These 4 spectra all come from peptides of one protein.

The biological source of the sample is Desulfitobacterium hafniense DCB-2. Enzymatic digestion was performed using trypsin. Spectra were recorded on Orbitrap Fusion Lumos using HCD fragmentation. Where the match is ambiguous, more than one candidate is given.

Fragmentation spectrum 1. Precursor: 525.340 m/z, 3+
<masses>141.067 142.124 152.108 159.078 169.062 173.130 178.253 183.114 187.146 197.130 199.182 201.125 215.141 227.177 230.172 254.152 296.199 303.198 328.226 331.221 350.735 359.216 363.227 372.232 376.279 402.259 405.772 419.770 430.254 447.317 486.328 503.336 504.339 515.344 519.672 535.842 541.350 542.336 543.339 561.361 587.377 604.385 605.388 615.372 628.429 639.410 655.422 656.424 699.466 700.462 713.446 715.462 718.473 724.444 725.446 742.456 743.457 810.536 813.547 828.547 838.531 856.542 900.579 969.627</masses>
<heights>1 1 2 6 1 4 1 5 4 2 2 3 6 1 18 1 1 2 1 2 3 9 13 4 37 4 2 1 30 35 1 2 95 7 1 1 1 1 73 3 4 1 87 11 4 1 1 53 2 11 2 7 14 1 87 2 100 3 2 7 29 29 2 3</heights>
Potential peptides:
1. [TMT6plex]-EALLSLLTGAK[TMT6plex]	0.99
Fragment assignments: y_1 +K[TMT6plex] 376.279, y_2 +A 447.317, y_3 +G 504.339, y_4 +T 605.388, y_4++ 303.198, y_5 +L 718.473, b_1 +[TMT6plex]-E 359.216, b_2 +A 430.254, b_3 +L 543.339, b_4 +L 656.424, b_5 +S 743.457, b_6 +L 856.542, b_7 +L 969.627, y_3-H2O 486.328, y_4-H2O 587.377, y_5-H2O 700.462, y_5-H2O++ 350.735, y_6-H2O 813.547, y_7-H2O 900.579, b_5-H2O 725.446, b_6-H2O 838.531, a_1 331.221, a_2 402.259, a_3 515.344, a_4 628.429, a_5 715.462, a_6 828.547, internal TG-H2O 141.067, internal TG 159.078, internal LS-CO 173.130, internal LS-H2O 183.114, internal LT-CO 187.146, internal LT-H2O 197.130, internal LL-CO 199.182, internal LS 201.125, internal LT 215.141, internal LL 227.177, internal LLT 328.226, intact tag 230.172

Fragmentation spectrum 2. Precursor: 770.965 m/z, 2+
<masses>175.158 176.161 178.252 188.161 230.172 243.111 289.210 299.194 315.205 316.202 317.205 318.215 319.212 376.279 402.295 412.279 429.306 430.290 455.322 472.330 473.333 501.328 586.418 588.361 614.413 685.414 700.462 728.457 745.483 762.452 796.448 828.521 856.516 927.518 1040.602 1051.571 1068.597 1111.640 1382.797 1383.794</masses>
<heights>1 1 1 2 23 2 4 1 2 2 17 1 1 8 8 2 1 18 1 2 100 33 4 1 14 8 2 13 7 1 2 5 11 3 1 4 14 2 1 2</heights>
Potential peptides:
1. [TMT6plex]-SIAINQPDPK[TMT6plex]	0.99
Fragment assignments: y_1 +K[TMT6plex] 376.279, y_2 +P 473.333, y_3 +D 588.361, y_4 +P 685.414, y_6 +NQ 927.518, y_7 +I 1040.602, y_8 +A 1111.640, b_1 +[TMT6plex]-S 317.205, b_2 +I 430.290, b_3 +A 501.328, b_4 +I 614.413, b_5 +N 728.457, b_6 +Q 856.516, b_8 +PD 1068.597, y_2-H2O 455.322, y_5-NH3 796.448, b_2-H2O 412.279, b_8-NH3 1051.571, a_1 289.210, a_2 402.295, a_4 586.418, a_5 700.462, a_6 828.521, prec-NH3++ 762.452, internal NQ 243.111, intact tag 230.172

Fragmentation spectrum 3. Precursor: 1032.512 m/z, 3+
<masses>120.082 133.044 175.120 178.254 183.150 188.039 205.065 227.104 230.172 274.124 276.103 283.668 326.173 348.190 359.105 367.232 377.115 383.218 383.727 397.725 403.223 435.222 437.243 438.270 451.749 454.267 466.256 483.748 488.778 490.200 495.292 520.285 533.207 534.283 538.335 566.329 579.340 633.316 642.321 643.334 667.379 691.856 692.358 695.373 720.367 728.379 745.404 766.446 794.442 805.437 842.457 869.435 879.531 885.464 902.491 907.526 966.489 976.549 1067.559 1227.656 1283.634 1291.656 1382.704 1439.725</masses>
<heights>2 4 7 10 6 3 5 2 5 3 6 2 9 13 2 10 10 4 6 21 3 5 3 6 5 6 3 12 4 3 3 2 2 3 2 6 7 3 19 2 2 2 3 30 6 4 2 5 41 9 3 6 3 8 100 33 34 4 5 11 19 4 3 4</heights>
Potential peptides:
1. [TMT6plex]-HAGAEVIC[Carbamidomethyl]TDVGM[Oxidation]AFPLDPPELM[Oxidation]AHR	0.99
Fragment assignments: y_1 +R 175.120, y_3 +AH 383.218, y_5 +LM[Oxidation] 643.334, y_7 +PE 869.435, y_7++ 435.222, y_8 +P 966.489, y_8++ 483.748, y_11 +PLD 1291.656, b_1 +[TMT6plex]-H 367.232, b_2 +A 438.270, b_3 +G 495.292, b_4 +A 566.329, b_4++ 283.668, b_5 +E 695.373, b_5++ 348.190, b_6 +V 794.442, b_6++ 397.725, b_7 +I 907.526, b_7++ 454.267, b_8 +C[Carbamidomethyl] 1067.559, b_8++ 534.283, b_10 +TD 1283.634, b_10++ 642.321, b_11 +V 1382.704, b_11++ 691.856, b_12 +G 1439.725, b_12++ 720.367, y_4-CH4SO 466.256, y_5-CH4SO 579.340, y_7-CH4SO 805.437, y_7-CH4SO++ 403.223, y_8-CH4SO 902.491, y_8-CH4SO++ 451.749, y_11-CH4SO 1227.656, b_10-H2O++ 633.316, a_4 538.335, a_5 667.379, a_6 766.446, a_7 879.531, internal GM[Oxidation] 205.065, internal PE 227.104, internal IC[Carbamidomethyl] 274.124, internal GM[Oxidation]A 276.103, internal PLD 326.173, internal C[Carbamidomethyl]TD-H2O 359.105, internal C[Carbamidomethyl]TD 377.115, internal PPEL 437.243, internal IC[Carbamidomethyl]TD 490.200, imm. F 120.082, imm. C(cam) 133.044, intact tag 230.172, b_11++ 13C 692.358

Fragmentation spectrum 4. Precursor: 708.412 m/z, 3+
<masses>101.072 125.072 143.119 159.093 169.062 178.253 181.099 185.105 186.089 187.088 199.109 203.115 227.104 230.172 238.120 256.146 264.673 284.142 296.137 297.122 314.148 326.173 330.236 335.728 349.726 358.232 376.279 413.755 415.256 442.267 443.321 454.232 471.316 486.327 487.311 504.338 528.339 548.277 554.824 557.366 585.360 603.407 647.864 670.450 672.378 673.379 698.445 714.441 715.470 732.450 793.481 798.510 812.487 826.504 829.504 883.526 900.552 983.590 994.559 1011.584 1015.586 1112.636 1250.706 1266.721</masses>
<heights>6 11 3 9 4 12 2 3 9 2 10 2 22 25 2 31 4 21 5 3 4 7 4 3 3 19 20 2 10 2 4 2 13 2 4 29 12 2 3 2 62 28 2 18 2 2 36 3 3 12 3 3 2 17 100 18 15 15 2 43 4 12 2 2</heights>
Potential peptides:
1. [TMT6plex]-QLGGIQGQPWPEVQK[TMT6plex]	0.99
Fragment assignments: y_1 +K[TMT6plex] 376.279, y_2 +Q 504.338, y_3 +V 603.407, y_4 +E 732.450, y_5 +P 829.504, y_5++ 415.256, y_6 +W 1015.586, y_7 +P 1112.636, b_1 +[TMT6plex]-Q 358.232, b_2 +L 471.316, b_3 +G 528.339, b_4 +G 585.360, b_5 +I 698.445, b_6 +Q 826.504, b_7 +G 883.526, b_8 +Q 1011.584, y_2-H2O 486.327, y_2-NH3 487.311, y_4-H2O 714.441, b_8-NH3 994.559, a_1 330.236, a_2 443.321, a_4 557.366, a_5 670.450, a_6 798.510, a_8 983.590, internal QG 186.089, internal PE-CO 199.109, internal PE 227.104, internal PW-CO 256.146, internal PW 284.142, internal QGQ 314.148, internal PEV 326.173, internal PEVQ 454.232, imm. Q 101.072, imm. W 159.093, intact tag 230.172

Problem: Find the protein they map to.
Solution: Nicotinate-nucleotide--dimethylbenzimidazole phosphoribosyltransferase (cobT, B8G2F3).

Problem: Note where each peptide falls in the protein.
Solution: QLGGIQGQPWPEVQK (63-77), HAGAEVICTDVGMAFPLDPPELMAHR (122-147), EALLSLLTGAK (165-175), SIAINQPDPK (238-247).

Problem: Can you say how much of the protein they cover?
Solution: Coverage by residue: 62 of 368 (17%).